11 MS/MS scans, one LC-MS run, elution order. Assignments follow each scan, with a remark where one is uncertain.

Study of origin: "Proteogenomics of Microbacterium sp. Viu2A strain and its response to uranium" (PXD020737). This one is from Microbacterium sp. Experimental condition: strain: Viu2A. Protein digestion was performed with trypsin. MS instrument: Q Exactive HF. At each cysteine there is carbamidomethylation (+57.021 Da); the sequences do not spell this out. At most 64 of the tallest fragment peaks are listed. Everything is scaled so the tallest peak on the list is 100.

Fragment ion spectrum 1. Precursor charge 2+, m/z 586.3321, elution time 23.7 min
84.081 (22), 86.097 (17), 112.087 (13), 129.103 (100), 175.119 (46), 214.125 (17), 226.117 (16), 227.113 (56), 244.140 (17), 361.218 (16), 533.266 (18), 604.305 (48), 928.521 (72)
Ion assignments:
mz,ion
175.119,y1 +R
928.521,y9
226.117,b2-H2O
84.081,imm. K-NH3
112.087,imm. R-NH3
Candidate peptides:
1) KDARDAVVAAR: 60%

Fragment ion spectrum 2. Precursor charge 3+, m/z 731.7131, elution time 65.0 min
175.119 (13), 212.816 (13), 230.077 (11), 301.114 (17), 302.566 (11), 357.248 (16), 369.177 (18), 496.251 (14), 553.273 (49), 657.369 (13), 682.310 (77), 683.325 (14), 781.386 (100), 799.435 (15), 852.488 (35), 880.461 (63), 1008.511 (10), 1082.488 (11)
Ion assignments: no assignments
Candidate peptides: unknown

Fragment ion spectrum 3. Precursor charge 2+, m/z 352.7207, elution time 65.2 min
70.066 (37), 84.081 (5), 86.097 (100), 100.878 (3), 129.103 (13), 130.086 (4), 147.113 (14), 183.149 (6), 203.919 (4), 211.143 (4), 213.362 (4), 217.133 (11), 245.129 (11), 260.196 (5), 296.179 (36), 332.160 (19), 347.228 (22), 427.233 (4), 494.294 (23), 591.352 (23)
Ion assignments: no assignments
Candidate peptides: unknown

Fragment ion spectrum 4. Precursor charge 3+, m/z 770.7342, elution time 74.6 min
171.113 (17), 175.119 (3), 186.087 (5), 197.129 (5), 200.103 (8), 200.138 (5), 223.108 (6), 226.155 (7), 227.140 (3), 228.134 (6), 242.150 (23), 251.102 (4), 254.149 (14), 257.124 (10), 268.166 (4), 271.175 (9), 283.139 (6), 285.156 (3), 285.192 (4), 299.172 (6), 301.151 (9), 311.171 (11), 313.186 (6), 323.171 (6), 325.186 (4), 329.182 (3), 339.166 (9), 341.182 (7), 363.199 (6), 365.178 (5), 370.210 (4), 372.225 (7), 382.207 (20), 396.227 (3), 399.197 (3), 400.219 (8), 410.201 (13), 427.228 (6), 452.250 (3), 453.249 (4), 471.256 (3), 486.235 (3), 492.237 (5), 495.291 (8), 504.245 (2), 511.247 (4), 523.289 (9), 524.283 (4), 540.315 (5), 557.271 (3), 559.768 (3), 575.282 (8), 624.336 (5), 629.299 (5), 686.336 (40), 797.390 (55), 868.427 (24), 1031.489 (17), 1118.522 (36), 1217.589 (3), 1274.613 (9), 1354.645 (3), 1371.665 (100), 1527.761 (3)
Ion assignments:
mz,ion
171.113,b2 +LG
299.172,b3 +Q
427.228,b4 +Q
797.390,b8
228.134,y3-H2O
410.201,b4-NH3
271.175,a3
Candidate peptides:
1) LGQQSPADGLKELQATADQLGLG: 40%

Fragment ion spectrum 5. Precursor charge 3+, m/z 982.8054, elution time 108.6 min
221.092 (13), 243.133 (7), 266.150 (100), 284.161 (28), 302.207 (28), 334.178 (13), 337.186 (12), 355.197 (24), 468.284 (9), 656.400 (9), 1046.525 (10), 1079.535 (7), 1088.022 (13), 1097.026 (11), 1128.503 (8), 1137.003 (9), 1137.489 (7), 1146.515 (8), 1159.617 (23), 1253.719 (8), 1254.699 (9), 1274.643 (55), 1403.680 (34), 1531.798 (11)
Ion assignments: no assignments
Candidate peptides: no peptide assigned

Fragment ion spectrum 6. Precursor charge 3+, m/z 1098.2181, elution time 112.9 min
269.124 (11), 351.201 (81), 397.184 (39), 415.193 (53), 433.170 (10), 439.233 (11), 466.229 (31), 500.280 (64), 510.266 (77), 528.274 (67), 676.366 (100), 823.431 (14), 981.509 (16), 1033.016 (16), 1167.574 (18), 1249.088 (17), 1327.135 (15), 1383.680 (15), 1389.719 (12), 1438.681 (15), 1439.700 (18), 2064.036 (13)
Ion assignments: no assignments
Candidate peptides: no peptide assigned

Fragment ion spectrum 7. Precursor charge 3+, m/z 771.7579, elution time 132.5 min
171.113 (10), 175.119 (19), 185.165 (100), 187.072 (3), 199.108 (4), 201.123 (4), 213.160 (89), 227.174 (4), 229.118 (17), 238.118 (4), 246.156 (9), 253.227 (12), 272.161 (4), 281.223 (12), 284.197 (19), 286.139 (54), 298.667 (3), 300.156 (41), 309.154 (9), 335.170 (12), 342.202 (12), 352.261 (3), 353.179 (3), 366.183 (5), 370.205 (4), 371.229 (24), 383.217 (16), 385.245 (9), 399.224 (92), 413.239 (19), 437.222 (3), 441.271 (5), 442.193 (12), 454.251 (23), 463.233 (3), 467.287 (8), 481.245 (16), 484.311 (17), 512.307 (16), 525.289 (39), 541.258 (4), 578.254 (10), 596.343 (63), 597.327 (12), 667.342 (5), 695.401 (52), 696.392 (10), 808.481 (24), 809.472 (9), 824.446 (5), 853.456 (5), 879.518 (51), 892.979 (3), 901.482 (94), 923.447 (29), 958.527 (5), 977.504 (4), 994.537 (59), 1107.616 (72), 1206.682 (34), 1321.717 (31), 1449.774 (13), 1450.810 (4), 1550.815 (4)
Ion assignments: no assignments
Candidate peptides: not identified

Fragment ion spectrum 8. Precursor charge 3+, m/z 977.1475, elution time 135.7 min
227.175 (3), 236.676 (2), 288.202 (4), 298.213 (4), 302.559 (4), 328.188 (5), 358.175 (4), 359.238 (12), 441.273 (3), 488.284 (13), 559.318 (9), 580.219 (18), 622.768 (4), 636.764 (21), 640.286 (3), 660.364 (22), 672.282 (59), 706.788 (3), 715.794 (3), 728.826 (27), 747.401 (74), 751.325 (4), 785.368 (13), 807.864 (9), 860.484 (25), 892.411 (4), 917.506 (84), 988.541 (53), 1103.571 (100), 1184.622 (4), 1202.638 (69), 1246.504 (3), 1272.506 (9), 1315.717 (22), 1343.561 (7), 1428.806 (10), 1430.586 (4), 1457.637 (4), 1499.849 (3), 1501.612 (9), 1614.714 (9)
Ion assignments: no assignments
Candidate peptides: no confident match

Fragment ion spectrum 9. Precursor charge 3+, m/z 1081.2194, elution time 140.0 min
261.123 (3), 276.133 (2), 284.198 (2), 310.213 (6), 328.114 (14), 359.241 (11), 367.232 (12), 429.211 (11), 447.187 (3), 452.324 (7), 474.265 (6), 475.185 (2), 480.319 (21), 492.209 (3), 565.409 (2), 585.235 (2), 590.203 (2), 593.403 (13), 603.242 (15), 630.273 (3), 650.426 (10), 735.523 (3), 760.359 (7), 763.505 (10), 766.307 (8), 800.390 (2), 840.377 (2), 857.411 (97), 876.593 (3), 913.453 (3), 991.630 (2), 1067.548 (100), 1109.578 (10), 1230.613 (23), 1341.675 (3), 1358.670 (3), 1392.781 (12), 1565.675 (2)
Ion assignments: no assignments
Candidate peptides: no peptide assigned

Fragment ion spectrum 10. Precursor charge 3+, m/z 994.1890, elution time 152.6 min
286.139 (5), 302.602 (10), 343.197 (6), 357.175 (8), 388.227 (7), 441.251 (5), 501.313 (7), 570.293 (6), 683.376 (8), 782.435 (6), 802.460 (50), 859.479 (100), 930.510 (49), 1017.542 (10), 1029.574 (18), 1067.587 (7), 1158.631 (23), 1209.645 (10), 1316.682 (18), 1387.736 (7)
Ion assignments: no assignments
Candidate peptides: unassigned

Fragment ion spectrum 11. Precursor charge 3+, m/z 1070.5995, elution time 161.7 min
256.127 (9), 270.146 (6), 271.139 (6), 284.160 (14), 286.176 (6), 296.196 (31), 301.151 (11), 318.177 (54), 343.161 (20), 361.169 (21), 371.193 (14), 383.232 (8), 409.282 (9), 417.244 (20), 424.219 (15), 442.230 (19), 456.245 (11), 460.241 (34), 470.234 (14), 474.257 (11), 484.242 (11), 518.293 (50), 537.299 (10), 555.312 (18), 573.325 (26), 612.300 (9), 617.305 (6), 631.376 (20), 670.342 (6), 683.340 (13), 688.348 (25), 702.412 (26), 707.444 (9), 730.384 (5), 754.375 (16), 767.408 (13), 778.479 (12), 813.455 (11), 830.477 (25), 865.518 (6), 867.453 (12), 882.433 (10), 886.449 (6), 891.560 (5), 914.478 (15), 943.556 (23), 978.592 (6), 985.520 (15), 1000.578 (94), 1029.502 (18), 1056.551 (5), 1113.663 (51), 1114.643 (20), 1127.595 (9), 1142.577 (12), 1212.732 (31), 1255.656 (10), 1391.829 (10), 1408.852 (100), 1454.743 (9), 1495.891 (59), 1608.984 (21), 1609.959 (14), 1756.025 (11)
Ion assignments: no assignments
Candidate peptides: unassigned